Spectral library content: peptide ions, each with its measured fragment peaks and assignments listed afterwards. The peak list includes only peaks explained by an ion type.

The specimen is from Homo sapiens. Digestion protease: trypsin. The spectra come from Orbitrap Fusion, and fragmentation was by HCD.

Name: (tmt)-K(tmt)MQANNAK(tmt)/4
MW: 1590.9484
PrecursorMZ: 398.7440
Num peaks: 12
230.170 100 whole tag
294.219 16 b1++
359.249 7 y1-NH3+
359.737 41 b2++
376.276 89 y1+
423.766 46 b3++
447.310 25 y2+
459.288 13 b4++
516.307 25 b5++
561.353 8 y3+
564.819 13 b6-NH3++
573.328 8 b6++
Probability correct: 0.99

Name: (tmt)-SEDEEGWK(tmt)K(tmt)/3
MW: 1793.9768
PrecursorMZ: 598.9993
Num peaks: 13
159.092 6 imm. W
230.170 100 whole tag
289.207 5 a1+
317.200 4 b1+
376.274 27 y1+
488.822 17 y4++
553.335 8 y5++
561.266 20 b3+
617.861 15 y6++
690.311 8 b4+
710.360 5 b8++
876.376 8 b6+
1062.446 5 b7+
Probability correct: 0.99

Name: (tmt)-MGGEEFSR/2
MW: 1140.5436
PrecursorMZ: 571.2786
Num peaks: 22
120.080 40 imm. F
158.092 20 y1-NH3+
175.119 45 y1+
230.170 100 whole tag
244.091 6 int. GGE
245.125 15 y2-NH3+
262.152 6 y2+
333.215 9 a1+
361.209 10 b1+
392.193 8 y3-NH3+
409.218 18 y3+
475.250 8 b3+
538.262 12 y4+
562.274 7 precursor-H2O++
576.298 14 a4+
604.292 32 b4+
705.339 12 a5+
706.319 6 y6-H2O+
733.337 46 b5+
781.344 18 y7+
852.415 11 a6+
880.412 6 b6+
Probability correct: 0.99

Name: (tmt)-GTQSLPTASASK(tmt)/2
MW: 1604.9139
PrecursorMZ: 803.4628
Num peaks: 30
230.170 54 whole tag
259.197 4 a1+
287.191 13 b1+
360.245 9 a2+
376.274 22 y1+
388.236 14 b2+
463.307 22 y2+
488.303 8 a3+
516.296 29 b3+
534.343 12 y3+
575.331 21 a4+
585.313 11 b4-H2O+
603.328 77 b4+
621.373 20 y4+
688.418 40 a5+
692.408 14 y5+
698.400 9 b5-H2O+
716.410 57 b5+
793.459 8 y6+
794.455 11 precursor-H2O++
813.457 3 b6+
872.501 9 y7-H2O+
890.512 100 y7+
914.517 7 b7+
985.550 10 b8+
1003.593 10 y8+
1072.584 10 b9+
1090.629 11 y9+
1143.616 5 b10+
1218.672 4 y10+
Probability correct: 0.99